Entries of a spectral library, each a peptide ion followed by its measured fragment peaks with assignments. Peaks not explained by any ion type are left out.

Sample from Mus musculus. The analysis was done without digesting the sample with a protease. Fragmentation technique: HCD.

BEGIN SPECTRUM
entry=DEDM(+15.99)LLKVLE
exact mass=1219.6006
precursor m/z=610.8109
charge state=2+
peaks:
* 102.056 298 <Imm-E>
* 130.050 241 <y1-H2O>
* 148.061 999 <y1>
* 185.165 127 <internal VL-CO>
* 213.160 174 <internal VL>
* 217.082 537 <a2>
* 242.187 128 <internal LK>
* 245.077 361 <b2>
* 261.145 617 <y2>
* 263.070 246 <internal DM(+15.99)>
* 360.104 337 <b3>
* 376.154 169 <internal DM(+15.99)L>
* 488.308 394 <y4>
* 507.140 261 <b4>
* 592.229 150 <a5>
* 601.393 212 <y5>
* 620.224 312 <b5>
* 714.479 133 <y6>
* 733.308 423 <b6>
* 861.403 135 <b7>
* 896.473 163 <b8-CH4SO>
* 960.471 529 <b8>
* 976.539 129 <y8>
END SPECTRUM
Estimated confidence: firm

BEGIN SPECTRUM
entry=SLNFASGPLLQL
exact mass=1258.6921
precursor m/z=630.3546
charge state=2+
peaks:
* 120.081 219 <Imm-F>
* 132.102 193 <y1>
* 173.129 514 <a2>
* 201.124 315 <b2>
* 242.150 999 <y2-H2O>
* 243.134 519 <y2-NH3>
* 260.161 271 <y2>
* 268.166 122 <internal GPL>
* 315.167 286 <b3>
* 333.156 94 <internal NFA>
* 355.198 96 <internal SGPL>
* 462.236 86 <b4>
* 869.454 76 <b9-H2O>
* 887.464 91 <b9>
END SPECTRUM
Estimated confidence: firm